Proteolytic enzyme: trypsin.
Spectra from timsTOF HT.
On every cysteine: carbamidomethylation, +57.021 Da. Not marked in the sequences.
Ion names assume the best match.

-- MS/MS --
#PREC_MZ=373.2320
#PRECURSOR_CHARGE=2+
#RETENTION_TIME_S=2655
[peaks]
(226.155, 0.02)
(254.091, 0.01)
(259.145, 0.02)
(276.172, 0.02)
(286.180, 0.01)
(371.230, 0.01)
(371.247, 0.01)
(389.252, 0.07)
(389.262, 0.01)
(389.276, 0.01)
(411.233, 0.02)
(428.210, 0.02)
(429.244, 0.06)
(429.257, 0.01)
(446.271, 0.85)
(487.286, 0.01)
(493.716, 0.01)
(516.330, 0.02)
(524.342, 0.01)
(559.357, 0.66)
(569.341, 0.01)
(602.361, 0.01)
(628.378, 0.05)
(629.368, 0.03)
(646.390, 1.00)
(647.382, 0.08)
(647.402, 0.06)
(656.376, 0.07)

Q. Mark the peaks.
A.
389.25: y3
446.27: y4
559.36: y5
646.39: y6
429.24: y4-17
628.38: y6-18
629.37: y6-17
371.23: SIGL internal

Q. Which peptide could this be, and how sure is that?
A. VSIGLTR (almost certain)